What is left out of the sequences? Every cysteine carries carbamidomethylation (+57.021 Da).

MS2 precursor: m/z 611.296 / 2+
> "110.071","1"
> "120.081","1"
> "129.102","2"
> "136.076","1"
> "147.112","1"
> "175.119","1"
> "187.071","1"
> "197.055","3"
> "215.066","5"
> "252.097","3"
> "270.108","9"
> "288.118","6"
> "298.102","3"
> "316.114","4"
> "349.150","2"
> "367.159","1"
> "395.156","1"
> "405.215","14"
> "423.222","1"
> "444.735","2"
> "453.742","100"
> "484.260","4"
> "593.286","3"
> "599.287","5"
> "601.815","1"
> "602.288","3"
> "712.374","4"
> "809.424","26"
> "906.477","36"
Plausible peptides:
1) [Acetyl]-DGTPPIDAHTR (prob. 99%)
Molecular formula: C51H80N16O19
Calculated monoisotopic mass: 1220.5786 Da
Matched intensity: 90%
Bonds covered: 7 of 10
Protein match: Transforming growth factor-beta-induced protein ig-h3 (TGFBI, Q15582)
Observed mass: 1220.577 Da
Fragment annotation:
imm(H)	110.071
y1	175.119
a2	187.071
b2-H2O	197.055
b2	215.066
a3	288.118
b3-H2O	298.102
b3	316.114
b4-H2O	395.156
y7^2+	405.215
int(PPID)	423.222
y8-H2O^2+	444.735
y8^2+	453.742
y4	484.260
y5	599.287
prec-H2O^2+	602.288
y6	712.374
y7	809.424
y8	906.477

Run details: The biological material was derived from Homo sapiens. Enzymatic digestion was performed using trypsin. These are HCD spectra.